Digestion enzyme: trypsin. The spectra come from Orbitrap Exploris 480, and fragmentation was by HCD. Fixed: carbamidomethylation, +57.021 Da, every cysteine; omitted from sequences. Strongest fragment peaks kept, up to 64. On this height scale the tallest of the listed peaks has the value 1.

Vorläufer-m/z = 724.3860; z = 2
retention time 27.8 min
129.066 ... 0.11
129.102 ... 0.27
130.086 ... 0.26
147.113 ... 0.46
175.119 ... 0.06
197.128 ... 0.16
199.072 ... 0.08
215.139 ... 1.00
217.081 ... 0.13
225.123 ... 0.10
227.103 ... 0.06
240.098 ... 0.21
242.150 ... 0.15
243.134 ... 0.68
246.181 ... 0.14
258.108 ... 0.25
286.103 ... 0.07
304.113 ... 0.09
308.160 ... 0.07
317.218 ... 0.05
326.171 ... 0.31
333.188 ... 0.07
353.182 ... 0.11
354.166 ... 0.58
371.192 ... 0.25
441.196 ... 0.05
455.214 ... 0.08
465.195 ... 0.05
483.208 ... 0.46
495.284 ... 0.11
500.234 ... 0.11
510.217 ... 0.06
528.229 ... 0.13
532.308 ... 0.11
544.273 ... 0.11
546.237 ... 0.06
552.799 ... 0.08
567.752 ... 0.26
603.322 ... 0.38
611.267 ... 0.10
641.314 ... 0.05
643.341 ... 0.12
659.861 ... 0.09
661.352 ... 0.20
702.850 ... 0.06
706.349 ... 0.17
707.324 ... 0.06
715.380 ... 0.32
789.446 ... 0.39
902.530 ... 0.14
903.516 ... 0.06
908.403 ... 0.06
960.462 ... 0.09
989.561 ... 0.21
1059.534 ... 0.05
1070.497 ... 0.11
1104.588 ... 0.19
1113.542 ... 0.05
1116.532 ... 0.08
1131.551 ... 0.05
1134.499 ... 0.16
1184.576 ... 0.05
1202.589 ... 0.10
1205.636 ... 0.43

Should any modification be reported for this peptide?
No modifications to list.

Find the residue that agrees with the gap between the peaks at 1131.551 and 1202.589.
Spacing 71.038 -> alanine (A), residue mass 71.037.

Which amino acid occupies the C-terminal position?
K = lysine.

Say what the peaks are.
y1 +K: 147.113
y2 +V: 246.181
y3 +A: 317.218
y5 +TN: 532.308
y6 +E: 661.352
y7 +K: 789.446
y8 +I: 902.530
y9 +S: 989.561
y9++: 495.284
y10 +D: 1104.588
y10++: 552.799
y11 +T: 1205.636
y11++: 603.322
y12++ +I: 659.861
b2 +EI: 243.134
b5 +TDS: 546.237
b10: 1131.551
b11 +A: 1202.589
y1-H2O: 129.102
y1-NH3: 130.086
y6-H2O: 643.341
b2-H2O: 225.123
b3-H2O: 326.171
b4-H2O: 441.196
b5-H2O: 528.229
b6-H2O: 641.314
b10-H2O: 1113.542
b11-H2O: 1184.576
a2: 215.139
parent-H2O++: 715.380
internal TD-H2O: 199.072
internal TD: 217.081
internal TDS-H2O: 286.103
internal TDS: 304.113

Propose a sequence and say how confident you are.
EITDSIKETNAVK
Probability correct: 99%